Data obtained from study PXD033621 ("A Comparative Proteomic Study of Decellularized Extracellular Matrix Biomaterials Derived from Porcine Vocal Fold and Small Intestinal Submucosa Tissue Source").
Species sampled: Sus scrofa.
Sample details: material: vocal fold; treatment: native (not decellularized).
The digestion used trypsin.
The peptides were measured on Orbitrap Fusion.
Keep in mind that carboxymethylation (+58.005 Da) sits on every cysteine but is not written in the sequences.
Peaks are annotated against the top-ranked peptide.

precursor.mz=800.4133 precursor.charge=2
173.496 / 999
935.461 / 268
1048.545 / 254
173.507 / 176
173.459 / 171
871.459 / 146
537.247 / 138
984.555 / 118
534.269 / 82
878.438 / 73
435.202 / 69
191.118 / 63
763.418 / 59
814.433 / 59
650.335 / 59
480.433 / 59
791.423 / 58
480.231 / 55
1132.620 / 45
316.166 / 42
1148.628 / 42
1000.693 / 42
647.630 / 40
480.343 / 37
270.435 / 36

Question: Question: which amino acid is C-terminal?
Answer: R, arginine.

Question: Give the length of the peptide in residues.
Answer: 15 residues long.

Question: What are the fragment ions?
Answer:
- 480.23: y4
- 537.25: y5 +G
- 650.34: y6 +L
- 763.42: y7 +L
- 878.44: y8 +D
- 935.46: y9 +G
- 1048.55: y10 +L
- 984.56: y10-CH4SO
- 435.20: b4-H2O
- 534.27: b5-H2O
- 191.12: a2
- 791.42: prec-H2O^2+

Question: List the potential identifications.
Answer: AFFSVLGDLLGSAM(+15.99)R 0.99

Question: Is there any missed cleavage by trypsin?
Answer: No.

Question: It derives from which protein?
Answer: Alpha-2-macroglobulin (A2M, A0A8D1JCS4), residues 999 to 1013; the same sequence is also encoded elsewhere (other genes: 11).

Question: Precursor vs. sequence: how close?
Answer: m/z calculated: 800.4136. Resulting error: -0.4 ppm.

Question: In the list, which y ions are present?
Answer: y4, y5, y6, y7, y8, y9 and y10.